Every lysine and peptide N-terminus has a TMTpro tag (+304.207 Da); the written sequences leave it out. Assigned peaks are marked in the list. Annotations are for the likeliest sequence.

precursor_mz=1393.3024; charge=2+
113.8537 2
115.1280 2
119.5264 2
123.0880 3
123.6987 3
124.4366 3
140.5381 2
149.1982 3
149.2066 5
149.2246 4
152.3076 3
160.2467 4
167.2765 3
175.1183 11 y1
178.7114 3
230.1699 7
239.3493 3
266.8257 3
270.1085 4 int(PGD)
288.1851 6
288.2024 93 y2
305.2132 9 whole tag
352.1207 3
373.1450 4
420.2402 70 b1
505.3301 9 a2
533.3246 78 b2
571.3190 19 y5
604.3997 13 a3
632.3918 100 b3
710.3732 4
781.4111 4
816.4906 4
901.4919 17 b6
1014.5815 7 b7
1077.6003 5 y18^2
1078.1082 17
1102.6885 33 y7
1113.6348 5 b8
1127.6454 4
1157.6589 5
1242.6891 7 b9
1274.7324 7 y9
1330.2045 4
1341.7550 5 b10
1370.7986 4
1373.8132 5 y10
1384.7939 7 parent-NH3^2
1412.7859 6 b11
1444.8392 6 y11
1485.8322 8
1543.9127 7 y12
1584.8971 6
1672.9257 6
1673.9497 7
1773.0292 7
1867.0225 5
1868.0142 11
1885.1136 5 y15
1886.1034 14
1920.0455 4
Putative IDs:
1. DIVPGDIVEVAVGDKVPADIR [50%]
2. DIVPGDIVEVAVGDKVPADLR [50%]
Leucine and isoleucine cannot be told apart here.
Precursor neutral mass: 2784.590 Da

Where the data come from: Organism: Mus musculus. The sample: strain: C57BL/6J; genotype: wild type; mixed in run: ages 6, 15, 24 and 30 months. Digestion of the proteins employed trypsin. Analysis was carried out on Orbitrap Fusion Lumos.